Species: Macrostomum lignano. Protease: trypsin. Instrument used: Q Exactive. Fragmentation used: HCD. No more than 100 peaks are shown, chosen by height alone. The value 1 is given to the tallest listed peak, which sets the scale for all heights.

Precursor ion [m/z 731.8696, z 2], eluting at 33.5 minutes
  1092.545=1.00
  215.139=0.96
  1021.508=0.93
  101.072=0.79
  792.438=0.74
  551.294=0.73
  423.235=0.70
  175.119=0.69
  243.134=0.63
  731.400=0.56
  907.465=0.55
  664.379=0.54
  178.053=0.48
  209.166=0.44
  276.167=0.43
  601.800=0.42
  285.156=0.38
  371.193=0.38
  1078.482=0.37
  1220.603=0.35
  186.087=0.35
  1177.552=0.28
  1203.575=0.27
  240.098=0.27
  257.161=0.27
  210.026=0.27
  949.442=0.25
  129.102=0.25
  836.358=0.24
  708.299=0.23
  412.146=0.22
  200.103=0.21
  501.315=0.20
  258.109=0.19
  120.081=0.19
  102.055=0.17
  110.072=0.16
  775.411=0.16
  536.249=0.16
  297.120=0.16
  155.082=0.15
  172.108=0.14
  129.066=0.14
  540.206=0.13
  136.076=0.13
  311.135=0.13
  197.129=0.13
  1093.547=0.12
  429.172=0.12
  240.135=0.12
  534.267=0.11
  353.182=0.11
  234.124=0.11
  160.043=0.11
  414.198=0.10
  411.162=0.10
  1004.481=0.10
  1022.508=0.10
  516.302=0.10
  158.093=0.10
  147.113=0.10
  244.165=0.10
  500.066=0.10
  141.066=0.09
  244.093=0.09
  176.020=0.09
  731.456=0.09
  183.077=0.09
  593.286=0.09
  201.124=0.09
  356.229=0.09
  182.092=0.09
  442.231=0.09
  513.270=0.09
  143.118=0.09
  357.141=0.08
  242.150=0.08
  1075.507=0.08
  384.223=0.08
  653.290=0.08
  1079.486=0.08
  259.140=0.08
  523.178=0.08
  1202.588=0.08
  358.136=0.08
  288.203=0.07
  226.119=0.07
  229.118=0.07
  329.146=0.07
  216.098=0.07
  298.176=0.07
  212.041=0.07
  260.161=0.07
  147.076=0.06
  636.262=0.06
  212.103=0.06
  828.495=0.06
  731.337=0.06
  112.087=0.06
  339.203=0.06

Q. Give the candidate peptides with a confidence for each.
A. LEQANDQLQFTR
ID confidence: secure, 99%
Close rivals: n/a

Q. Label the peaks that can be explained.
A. 175.119 = y1+ +R; 276.167 = y2+ +T; 423.235 = y3+ +F; 551.294 = y4+ +Q; 664.379 = y5+ +L; 792.438 = y6+ +Q; 907.465 = y7+ +D; 1021.508 = y8+ +N; 1092.545 = y9+ +A; 1220.603 = y10+ +Q; 243.134 = b2+ +LE; 371.193 = b3+ +Q; 442.231 = b4+ +A; 158.093 = y1-NH3+; 259.140 = y2-NH3+; 534.267 = y4-NH3+; 775.411 = y6-NH3+; 1004.481 = y8-NH3+; 1202.588 = y10-H2O+; 1203.575 = y10-NH3+; 601.800 = y10-H2O++; 353.182 = b3-H2O+; 653.290 = b6-H2O+; 215.139 = a2+; 172.108 = internal QA-CO; 186.087 = internal AN; 200.103 = internal QA; 216.098 = internal DQ-CO; 240.098 = internal EQ-H2O; 242.150 = internal QL; 244.093 = internal DQ; 258.109 = internal EQ; 311.135 = internal EQA-H2O; 329.146 = internal EQA; 358.136 = internal NDQ; 429.172 = internal QAND; 101.072 = imm Q; 102.055 = imm E; 112.087 = imm R-NH3; 120.081 = imm F; 1022.508 = y8+ 13C; 1093.547 = y9+ 13C

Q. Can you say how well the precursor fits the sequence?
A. The expected m/z is 731.8679, making the error +2.4 ppm.

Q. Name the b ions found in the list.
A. b2, b3 and b4.

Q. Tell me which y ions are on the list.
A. y1, y2, y3, y4, y5, y6, y7, y8, y9 and y10.